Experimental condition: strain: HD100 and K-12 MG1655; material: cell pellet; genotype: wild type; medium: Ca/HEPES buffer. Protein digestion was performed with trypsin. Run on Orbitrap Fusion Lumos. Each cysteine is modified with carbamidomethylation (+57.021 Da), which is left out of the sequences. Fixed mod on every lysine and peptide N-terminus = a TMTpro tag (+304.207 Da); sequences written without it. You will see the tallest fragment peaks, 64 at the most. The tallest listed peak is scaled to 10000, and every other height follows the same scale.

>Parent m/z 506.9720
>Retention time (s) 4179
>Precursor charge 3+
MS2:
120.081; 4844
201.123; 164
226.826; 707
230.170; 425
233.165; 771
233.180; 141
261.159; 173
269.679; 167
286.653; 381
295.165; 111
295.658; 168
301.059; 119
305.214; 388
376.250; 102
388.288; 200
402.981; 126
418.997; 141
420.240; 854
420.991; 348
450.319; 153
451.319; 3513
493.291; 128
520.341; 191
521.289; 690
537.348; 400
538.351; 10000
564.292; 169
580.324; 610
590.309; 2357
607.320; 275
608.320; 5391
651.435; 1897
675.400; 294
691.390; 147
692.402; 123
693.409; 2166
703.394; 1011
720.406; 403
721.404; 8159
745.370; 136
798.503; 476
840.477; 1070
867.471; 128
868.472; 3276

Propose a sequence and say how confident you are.
* DTSLFISK (99%)

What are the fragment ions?
538.351,y2
721.404,b4
608.320,b3
120.081,immonium F
451.319,y1
868.472,b5
590.309,b3-H2O
693.409,a4
651.435,y3
840.477,a5
703.394,b4-H2O
420.240,b1
233.165,LF-CO internal
521.289,b2
580.324,a3
798.503,y4
305.214,intact tag
520.341,y2-H2O
261.159,LF internal
269.679,y2²⁺
201.123,SL internal
493.291,a2

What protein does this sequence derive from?
Adenylosuccinate synthetase (purA, Q6MN06), residues 205 to 212.

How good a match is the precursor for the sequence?
Theory gives m/z 506.9723; the error is then -0.6 ppm.